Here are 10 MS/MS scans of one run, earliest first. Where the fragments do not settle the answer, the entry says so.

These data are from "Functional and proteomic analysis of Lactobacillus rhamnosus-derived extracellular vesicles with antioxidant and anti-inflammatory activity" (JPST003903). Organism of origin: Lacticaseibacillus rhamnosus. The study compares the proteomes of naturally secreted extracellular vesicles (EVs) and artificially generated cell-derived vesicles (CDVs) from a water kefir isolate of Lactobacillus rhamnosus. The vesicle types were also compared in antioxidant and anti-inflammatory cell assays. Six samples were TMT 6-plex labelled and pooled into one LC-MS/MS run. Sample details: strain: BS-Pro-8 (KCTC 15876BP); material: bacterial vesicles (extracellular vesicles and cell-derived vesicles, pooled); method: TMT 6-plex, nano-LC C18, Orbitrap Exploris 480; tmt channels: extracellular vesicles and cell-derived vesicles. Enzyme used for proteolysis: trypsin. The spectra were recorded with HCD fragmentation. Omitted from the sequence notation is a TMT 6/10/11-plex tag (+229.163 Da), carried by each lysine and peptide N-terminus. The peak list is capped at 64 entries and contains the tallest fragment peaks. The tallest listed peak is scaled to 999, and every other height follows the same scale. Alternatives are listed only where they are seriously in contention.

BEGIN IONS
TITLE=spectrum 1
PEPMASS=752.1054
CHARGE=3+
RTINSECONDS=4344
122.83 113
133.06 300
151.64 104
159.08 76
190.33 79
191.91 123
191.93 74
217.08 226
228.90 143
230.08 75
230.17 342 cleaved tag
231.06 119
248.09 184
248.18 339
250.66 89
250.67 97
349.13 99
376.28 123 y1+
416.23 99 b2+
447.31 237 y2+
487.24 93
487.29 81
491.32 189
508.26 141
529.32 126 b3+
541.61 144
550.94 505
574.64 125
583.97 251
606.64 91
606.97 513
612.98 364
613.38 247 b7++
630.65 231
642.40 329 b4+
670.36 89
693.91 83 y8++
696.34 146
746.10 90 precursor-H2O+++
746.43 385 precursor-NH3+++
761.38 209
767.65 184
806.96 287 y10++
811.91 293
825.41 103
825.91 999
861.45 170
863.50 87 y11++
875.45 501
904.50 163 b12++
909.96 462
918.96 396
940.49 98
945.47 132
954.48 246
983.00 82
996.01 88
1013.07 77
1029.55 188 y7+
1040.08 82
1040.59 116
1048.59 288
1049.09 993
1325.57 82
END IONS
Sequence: GEILPEKPQQNN[+0.9840]AK (0.50) / GEILPEKPQQN[+0.9840]NAK (0.25) / GEILPEKPQ[+0.9840]QNNAK (0.15) / GEILPEKPQQ[+0.9840]NNAK (0.10)
The doubt is over which residue is modified.

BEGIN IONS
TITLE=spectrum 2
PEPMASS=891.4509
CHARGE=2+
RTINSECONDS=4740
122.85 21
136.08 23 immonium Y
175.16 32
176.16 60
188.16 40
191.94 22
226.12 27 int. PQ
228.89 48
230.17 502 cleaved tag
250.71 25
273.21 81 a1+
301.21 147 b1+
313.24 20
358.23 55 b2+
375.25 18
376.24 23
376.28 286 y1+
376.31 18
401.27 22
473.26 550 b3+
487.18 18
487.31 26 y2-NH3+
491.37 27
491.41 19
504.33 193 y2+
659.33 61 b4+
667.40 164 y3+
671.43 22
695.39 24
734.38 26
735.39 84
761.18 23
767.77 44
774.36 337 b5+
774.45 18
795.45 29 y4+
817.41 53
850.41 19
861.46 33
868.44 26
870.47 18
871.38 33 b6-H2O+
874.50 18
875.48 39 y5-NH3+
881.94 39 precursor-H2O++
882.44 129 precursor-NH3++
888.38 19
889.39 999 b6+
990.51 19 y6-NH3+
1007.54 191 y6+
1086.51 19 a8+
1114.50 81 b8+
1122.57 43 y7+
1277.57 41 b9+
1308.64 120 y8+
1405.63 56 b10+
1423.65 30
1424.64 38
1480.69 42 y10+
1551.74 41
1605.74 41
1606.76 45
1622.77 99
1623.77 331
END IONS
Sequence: AGDWDDPQYQK as its M+1 isotope (0.99)

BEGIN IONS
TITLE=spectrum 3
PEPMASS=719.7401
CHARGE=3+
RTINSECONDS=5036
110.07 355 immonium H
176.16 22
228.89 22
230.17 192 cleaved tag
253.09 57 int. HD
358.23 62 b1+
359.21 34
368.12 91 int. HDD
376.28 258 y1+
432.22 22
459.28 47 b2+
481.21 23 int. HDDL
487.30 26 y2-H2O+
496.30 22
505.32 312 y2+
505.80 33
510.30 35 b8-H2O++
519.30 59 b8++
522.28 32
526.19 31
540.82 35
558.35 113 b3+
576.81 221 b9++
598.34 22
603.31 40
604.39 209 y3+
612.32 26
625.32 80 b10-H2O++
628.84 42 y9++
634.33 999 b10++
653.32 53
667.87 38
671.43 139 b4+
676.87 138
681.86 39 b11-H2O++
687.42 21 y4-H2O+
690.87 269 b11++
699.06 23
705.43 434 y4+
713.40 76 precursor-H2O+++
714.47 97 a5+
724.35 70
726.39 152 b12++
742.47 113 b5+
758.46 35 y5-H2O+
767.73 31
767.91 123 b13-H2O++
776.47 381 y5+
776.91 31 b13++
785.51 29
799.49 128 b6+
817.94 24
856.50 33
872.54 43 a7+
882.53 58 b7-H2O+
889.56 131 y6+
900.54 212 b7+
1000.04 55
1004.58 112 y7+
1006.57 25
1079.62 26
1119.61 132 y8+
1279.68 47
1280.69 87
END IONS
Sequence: QTVLAGTHDDLATVEK as its M+1 isotope (0.99)

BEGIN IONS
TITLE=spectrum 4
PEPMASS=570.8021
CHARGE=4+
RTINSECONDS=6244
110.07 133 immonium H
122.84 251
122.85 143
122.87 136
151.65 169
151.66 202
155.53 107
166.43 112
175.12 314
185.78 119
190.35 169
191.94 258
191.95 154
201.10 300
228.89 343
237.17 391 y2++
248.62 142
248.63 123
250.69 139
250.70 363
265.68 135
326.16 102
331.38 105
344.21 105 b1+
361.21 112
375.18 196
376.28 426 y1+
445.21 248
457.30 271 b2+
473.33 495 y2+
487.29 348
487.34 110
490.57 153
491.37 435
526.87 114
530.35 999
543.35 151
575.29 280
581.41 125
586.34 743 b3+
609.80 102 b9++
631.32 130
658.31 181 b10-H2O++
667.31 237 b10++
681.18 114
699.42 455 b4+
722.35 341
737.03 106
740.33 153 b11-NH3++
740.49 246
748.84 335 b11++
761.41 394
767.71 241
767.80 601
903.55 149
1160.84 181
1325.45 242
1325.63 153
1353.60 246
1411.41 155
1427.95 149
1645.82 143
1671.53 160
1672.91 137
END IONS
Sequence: NIELVGDSHDYPITPK with an aluminium ion in place of three protons (+23.958 Da) (unlocalised) (0.90)

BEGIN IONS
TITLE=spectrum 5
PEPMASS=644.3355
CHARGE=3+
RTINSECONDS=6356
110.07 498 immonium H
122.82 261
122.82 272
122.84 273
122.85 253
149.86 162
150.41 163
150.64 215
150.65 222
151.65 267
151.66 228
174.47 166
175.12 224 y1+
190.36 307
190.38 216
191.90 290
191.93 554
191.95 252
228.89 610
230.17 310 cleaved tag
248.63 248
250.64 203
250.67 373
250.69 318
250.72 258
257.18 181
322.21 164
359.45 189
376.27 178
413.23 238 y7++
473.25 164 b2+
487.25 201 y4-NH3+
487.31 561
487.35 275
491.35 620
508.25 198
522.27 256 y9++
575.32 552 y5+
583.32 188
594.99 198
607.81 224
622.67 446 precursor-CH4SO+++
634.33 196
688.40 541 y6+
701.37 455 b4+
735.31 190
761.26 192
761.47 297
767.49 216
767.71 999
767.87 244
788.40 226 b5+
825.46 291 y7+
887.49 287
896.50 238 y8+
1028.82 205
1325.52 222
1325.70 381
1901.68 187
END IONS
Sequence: DQLDSVM[+15.9949]AHLAESLR as its M+1 isotope (0.99)

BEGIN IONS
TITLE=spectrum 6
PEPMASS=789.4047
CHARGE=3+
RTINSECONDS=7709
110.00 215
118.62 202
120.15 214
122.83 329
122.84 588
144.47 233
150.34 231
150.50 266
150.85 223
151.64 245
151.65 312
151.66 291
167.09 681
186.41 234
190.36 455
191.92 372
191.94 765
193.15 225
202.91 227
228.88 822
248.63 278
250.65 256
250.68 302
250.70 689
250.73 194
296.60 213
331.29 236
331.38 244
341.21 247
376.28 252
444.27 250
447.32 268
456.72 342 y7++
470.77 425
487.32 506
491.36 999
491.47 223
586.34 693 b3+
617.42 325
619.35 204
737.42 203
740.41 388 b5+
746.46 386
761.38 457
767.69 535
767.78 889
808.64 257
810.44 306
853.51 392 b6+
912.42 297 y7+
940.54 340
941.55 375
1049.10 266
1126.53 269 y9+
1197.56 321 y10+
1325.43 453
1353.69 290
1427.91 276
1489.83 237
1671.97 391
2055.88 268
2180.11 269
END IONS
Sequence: ENLPGIDTVADVHDDLWAR as its M+1 isotope (0.70)

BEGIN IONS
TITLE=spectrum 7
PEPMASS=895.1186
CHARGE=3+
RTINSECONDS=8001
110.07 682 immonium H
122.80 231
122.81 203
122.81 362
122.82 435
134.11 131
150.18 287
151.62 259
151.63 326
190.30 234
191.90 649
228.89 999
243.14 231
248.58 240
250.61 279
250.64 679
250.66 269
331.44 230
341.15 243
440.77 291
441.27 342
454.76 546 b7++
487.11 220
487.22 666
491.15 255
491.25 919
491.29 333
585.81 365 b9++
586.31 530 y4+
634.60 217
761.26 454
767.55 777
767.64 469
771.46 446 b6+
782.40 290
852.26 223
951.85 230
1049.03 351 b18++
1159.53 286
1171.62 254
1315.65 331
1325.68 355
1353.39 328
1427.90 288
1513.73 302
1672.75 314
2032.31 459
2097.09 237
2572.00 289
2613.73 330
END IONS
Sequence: LQVSGGHFDPTNVDDTIAFYTR as its M+1 isotope (0.55)

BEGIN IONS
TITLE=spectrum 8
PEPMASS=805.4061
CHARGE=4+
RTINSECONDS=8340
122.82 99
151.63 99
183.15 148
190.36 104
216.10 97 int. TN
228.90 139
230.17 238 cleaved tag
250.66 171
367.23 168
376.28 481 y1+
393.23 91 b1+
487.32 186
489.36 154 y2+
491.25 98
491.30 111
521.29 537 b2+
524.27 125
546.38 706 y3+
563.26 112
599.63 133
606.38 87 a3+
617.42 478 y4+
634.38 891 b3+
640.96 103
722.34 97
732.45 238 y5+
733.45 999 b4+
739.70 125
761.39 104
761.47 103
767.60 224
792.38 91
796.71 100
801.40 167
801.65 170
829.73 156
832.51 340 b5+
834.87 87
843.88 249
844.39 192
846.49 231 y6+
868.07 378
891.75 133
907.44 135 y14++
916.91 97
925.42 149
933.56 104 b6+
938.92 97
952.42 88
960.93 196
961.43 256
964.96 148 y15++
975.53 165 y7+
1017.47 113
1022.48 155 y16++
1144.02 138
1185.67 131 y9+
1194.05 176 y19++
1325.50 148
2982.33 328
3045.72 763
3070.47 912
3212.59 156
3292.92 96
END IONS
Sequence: YQIVVTNQDDQDYALPLENDAGLK and a calcium ion in place of two protons (+37.947 Da), position not fixed by the fragments (0.90)

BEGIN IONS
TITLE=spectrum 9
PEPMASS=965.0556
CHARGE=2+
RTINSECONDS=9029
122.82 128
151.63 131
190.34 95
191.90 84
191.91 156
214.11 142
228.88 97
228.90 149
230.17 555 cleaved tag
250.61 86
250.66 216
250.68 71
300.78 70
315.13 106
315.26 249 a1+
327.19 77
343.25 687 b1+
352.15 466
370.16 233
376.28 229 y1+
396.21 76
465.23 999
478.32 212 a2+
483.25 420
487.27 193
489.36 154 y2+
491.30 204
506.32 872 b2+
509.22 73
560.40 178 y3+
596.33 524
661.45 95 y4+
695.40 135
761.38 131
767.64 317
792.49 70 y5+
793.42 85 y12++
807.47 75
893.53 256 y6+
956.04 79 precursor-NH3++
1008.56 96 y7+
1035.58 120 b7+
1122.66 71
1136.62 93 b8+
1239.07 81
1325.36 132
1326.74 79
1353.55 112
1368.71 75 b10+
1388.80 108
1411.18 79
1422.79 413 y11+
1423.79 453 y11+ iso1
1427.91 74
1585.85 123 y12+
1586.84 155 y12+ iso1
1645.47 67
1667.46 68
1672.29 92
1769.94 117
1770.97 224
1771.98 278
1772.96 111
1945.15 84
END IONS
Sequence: LYPGFLDTMTALK as its M+1 isotope (0.99)

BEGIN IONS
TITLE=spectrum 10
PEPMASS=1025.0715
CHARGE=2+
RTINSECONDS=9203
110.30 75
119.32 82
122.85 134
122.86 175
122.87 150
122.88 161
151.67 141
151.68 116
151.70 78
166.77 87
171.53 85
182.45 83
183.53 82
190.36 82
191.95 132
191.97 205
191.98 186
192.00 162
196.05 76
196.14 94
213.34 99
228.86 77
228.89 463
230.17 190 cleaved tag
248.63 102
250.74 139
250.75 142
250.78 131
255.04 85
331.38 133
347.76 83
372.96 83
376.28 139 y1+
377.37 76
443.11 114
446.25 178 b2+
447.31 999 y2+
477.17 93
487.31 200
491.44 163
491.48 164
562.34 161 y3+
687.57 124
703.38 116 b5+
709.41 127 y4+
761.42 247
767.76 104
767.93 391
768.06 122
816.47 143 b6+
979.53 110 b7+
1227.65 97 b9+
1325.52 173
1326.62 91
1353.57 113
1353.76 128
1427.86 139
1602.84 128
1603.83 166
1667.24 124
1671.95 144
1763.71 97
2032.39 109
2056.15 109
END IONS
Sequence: TDLSGLYFTLFN[+0.9840]AK (0.99)